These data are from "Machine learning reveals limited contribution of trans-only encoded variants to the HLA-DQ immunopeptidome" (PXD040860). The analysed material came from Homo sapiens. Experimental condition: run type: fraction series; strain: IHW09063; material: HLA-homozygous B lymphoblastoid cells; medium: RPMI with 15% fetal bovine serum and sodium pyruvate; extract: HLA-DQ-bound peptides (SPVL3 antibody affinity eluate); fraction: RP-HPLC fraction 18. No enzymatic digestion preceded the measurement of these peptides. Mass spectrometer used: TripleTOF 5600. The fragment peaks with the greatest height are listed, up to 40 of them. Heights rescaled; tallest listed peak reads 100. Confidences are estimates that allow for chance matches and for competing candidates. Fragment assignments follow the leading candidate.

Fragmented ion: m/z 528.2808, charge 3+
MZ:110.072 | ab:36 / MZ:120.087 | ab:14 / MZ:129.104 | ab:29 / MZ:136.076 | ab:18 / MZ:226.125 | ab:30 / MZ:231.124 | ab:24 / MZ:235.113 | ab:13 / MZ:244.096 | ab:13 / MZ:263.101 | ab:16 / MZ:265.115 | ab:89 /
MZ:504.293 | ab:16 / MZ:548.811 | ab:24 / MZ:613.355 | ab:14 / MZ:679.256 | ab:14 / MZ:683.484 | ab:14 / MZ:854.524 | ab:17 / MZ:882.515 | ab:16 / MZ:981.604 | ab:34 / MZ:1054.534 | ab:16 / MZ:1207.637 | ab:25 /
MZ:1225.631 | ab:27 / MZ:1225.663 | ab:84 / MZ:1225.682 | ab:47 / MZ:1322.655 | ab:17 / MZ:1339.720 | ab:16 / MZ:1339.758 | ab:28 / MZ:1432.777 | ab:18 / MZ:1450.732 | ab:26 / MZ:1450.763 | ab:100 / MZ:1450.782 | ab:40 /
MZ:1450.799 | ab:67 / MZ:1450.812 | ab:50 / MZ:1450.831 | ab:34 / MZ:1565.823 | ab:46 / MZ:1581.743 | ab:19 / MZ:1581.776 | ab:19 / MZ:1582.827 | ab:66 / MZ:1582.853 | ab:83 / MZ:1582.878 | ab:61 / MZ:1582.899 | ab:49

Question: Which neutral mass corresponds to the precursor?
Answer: 1581.821 Da, calculated as (m/z − 1.00728) × 3.

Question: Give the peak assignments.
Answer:
263.101	b2+ +FD
504.293	b4+ +KL
882.515	b7+ +KHL
981.604	b8+ +V
548.811	b9++ +D
1225.663	b10+ +E
613.355	b10++
1450.763	b12+ +PQ
244.096	y2-NH3+
1207.637	b10-H2O+
1432.777	b12-H2O+
235.113	a2+
854.524	a7+
1582.827	prec+
110.072	imm(H)

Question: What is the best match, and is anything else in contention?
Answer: FDKLKHLVDEPQN - very strong

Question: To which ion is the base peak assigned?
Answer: mz=1450.763; ion=b12+; description=the first 12 residues (FDKLKHLVDEPQ), charge 1+

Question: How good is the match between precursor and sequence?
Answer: The error is +3.4 ppm relative to the theoretical m/z of 528.2790.

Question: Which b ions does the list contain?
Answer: b2, b4, b7, b8, b9, b10 and b12.

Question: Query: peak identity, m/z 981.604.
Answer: Peak m/z 981.604 -> b8+: the first 8 residues (FDKLKHLV), charge 1+.